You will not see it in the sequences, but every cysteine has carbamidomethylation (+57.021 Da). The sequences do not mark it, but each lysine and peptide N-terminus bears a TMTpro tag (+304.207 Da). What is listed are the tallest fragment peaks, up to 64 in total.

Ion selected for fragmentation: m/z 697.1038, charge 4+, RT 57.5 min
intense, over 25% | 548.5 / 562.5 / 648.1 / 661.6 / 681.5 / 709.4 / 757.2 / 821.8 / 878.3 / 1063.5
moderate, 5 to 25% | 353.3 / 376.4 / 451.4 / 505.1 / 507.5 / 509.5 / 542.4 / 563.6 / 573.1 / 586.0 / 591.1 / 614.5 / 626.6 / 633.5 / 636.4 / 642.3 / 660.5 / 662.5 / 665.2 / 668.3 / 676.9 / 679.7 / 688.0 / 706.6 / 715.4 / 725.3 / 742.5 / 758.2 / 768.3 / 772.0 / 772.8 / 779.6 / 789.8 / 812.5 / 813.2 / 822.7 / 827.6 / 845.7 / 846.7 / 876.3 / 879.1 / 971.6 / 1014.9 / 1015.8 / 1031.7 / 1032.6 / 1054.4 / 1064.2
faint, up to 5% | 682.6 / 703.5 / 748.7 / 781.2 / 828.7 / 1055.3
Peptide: QEVPSWLENM[+15.9949]AYEHHYK
Reliability: 0.99
Competing matches: none in contention
Monoisotopic mass: 2784.3827 Da; Precursor error: +1.2 ppm; Share of listed intensity explained: 67%; Bonds covered: 13 of 16; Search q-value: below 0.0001; Observed mass: 2784.386 Da
Explained peaks: 661.6 -> b3, 821.8 -> y10^2, 1063.5 -> y14^2, 878.3 -> y11^2, 757.2 -> y9^2, 709.4 -> y14^3, 648.1 -> y12^3, 562.5 -> b2, 845.7 -> b5, 626.6 -> y7^2, 662.5 -> b3 13C, 586.0 -> y11^3, 1014.9 -> y13^2, 1031.7 -> b6, 591.1 -> y6^2, 676.9 -> y13^3, 614.5 -> y2, 451.4 -> y1, 768.3 -> b10^2, 827.6 -> b5-H2O, 812.5 -> y10-H2O^2, 505.1 -> y9^3, 633.5 -> a3, 509.5 -> y5^2, 846.7 -> b5 13C, 1032.6 -> b6 13C, 376.4 -> y3^2, 563.6 -> b2 13C, 828.7 -> b5-H2O 13C

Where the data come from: The sample comes from Homo sapiens. The digest was prepared with trypsin. Note that fragmentation was by CID. Fragment m/z values are accurate only to about 0.5.